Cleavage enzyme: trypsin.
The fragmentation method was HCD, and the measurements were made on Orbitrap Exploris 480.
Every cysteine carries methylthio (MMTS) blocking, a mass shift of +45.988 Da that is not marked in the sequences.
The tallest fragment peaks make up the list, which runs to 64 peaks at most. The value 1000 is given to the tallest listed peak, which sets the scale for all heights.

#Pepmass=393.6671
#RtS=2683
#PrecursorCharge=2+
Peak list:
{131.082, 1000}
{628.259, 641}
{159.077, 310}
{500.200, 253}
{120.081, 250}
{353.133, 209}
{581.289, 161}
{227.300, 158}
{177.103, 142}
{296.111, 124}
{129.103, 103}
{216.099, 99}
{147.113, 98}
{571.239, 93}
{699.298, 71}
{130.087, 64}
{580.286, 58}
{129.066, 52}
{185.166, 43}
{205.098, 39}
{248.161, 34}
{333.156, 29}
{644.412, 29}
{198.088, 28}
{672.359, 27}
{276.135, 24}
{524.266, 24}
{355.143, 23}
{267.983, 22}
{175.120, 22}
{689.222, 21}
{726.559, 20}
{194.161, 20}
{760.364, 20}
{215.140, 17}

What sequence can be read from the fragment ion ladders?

With m/z 393.6671 and charge 2+, the precursor has a neutral mass of 785.320 Da.

y-ion series, C-terminus onward, starting at 19.018 (water plus a proton):
y1 147.113: +128.095 = K
y2 296.111: +148.998 = C(+45.99)
y3 353.133: +57.022 = G
y4 500.200: +147.067 = F
y5 571.239: +71.039 = A
y6 628.259: +57.020 = G
y7 699.298: +71.039 = A
MH+ minus the last y ion: 87.03 = S

b ladder, read from the N-terminal end, beginning with a proton (1.007):
b2 159.077: +158.070 = a mass that would fit A + S, or G + T
b3 216.099: +57.022 = G

Peptide match SAGAFGCK; calc. mass 785.320 Da.

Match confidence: 0.99
Annotated peaks:
120.081,imm F
129.066,internal AG
129.103,y1-H2O
130.087,y1-NH3
131.082,a2
147.113,y1
159.077,b2
177.103,internal FG-CO
198.088,b3-H2O
205.098,internal FG
216.099,b3
276.135,internal GAF
296.111,y2
333.156,internal GAFG
353.133,y3
500.200,y4
571.239,y5
628.259,y6
699.298,y7